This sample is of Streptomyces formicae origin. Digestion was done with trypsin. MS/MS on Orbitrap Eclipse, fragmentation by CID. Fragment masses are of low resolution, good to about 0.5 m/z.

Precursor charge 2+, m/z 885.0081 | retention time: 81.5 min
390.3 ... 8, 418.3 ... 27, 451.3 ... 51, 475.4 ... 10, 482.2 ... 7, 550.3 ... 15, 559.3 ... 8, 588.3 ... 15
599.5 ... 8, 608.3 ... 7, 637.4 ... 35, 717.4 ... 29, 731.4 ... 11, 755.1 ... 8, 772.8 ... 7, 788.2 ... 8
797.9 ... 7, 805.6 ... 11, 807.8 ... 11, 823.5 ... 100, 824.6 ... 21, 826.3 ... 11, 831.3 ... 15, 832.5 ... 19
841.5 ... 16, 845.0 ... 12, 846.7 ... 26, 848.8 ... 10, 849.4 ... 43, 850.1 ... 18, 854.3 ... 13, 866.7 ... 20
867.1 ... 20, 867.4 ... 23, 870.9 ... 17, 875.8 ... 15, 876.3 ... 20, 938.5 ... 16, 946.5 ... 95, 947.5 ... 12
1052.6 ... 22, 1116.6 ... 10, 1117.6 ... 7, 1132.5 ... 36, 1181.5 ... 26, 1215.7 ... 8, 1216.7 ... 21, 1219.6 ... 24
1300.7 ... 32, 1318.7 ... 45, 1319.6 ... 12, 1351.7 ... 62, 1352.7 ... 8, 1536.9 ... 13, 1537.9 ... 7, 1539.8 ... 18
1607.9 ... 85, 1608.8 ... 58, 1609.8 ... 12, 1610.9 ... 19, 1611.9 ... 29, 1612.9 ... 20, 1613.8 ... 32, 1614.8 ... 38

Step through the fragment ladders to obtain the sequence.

Precursor at m/z 885.0081 and 2+, hence neutral mass 1768.002 Da.

Starting from water plus a proton (19.018), the y series reads from the C-terminus:
y1 451.3: +432.3 = K(+304.21)
y2 550.3: +99.0 = V
y3 637.4: +87.1 = S
y4 823.5: +186.1 = W
y5 938.5: +115.0 = D
y6 1052.6: +114.1 = N
y7 1181.5: +128.9 = E
y9 1351.7: +170.2 = perhaps A + V, or G + L/I (order unknown)
Remaining mass between the last y ion and MH+: 417.3 = L/I with the terminal +304.21

Here is the b series, read from the N-terminus and starting from a proton (1.007):
b1 418.3: +417.3 = L/I with the terminal +304.21
b2 475.4: +57.1 = G
b3 588.3: +112.9 = L/I
b4 717.4: +129.1 = E
b6 946.5: +229.1 = perhaps D + N, or Q + T (order unknown)
b7 1132.5: +186.0 = W
b8 1219.6: +87.1 = S
b9 1318.7: +99.1 = V
MH+ - H2O - last b ion: 432.3 = K(+304.21)

The spectrum is assigned to (tmtpro)-LGLENDWSVK(tmtpro), calculated mass 1768.002 Da. The masses do not tell L from I, so that choice is not read from the ladders.

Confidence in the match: 99%
Fragment assignments:
ion	m/z
a1	390.3
b1	418.3
y1	451.3
b2	475.4
y2	550.3
b3	588.3
y3	637.4
b4	717.4
y4	823.5
y4 iso1	824.6
parent-H2O(2+)	876.3
y5	938.5
b6	946.5
b6 iso1	947.5
y6	1052.6
b7	1132.5
y7	1181.5
b8	1219.6
b9-H2O	1300.7
b9	1318.7
b9 iso1	1319.6
y9	1351.7
y9 iso1	1352.7